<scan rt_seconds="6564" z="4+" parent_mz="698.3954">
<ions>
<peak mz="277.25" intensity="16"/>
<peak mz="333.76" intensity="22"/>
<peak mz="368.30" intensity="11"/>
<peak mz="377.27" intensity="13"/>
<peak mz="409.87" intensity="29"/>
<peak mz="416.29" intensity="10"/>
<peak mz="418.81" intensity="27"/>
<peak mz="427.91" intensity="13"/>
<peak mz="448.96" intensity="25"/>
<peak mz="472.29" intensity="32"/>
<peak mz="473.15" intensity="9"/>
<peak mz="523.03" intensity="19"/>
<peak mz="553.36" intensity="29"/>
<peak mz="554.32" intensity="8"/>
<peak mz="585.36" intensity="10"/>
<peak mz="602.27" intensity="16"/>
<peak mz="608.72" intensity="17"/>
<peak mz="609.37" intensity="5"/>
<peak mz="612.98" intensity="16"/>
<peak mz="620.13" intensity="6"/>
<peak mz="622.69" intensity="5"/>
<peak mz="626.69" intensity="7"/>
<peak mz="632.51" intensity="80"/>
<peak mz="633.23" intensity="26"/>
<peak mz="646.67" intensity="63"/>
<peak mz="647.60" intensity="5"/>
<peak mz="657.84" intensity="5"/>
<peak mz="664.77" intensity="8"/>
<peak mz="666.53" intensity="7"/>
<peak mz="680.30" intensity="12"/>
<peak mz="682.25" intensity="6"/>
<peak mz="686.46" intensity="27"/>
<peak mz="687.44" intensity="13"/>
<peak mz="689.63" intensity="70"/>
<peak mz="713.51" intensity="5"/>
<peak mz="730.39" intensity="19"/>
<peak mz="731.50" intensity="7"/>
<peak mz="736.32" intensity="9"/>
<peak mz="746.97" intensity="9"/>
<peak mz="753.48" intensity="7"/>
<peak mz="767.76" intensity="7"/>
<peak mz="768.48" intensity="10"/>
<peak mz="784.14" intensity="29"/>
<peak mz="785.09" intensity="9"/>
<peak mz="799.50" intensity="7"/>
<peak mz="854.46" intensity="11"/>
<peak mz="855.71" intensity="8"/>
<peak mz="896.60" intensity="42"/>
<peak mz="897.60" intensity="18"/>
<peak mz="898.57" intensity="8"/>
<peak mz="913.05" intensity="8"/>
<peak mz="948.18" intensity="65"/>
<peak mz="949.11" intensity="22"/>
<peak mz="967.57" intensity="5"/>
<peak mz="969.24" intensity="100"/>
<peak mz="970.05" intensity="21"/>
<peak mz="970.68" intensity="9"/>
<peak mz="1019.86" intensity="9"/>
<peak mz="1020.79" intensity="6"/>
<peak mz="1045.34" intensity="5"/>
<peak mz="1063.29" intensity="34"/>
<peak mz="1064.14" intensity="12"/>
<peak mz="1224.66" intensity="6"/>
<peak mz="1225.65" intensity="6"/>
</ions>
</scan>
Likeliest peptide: [TMT6plex]-SVHISTPEK[TMT6plex]EPC[Carbamidomethyl]APLTIPSIR, 99%
Modifications: a TMT 6/10/11-plex tag on the N-terminus, a TMT 6/10/11-plex tag on K9 and carbamidomethylation on C12 | Molecular formula: C118[13C]8H210N30[15N]2O36S | Calculated mass: 2789.5515 Da | Precursor error: +0.3 ppm | Share of listed intensity explained: 63% | Backbone bonds with an ion: 12 of 20 | From protein: Protein ITPRID2 (ITPRID2, P28290) | Location: 437-457 | Organism: Homo sapiens | Precursor neutral mass: 2789.552 Da
Fragment ions: 277.25 = b(3)^2, 333.76 = b(4)^2, 377.27 = b(5)^2, 416.29 = b(2), 427.91 = b(6)^2, 448.96 = y(8)^2, 472.29 = y(4), 473.15 = y(4) iso1, 553.36 = b(3), 554.32 = b(3) iso1, 585.36 = y(5), 612.98 = y(11)^2, 632.51 = b(13)^3, 646.67 = y(15)^3, 666.53 = b(4), 680.30 = y(16)^3, 686.46 = y(6), 687.44 = y(6) iso1, 746.97 = y(18)^3, 753.48 = b(5), 784.14 = b(10)^2, 799.50 = y(7), 854.46 = b(6), 896.60 = y(8), 897.60 = y(8) iso1, 948.18 = b(13)^2, 967.57 = y(9), 969.24 = y(15)^2, 1019.86 = y(16)^2, 1063.29 = y(17)^2, 1224.66 = y(11)

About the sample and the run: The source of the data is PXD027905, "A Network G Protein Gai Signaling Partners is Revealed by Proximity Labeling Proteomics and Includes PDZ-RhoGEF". The analysed material came from Homo sapiens. Proteins were digested with trypsin. Mass spectrometer Orbitrap Fusion, fragmentation CID. The fragment scans are low resolution (about ±0.5 m/z).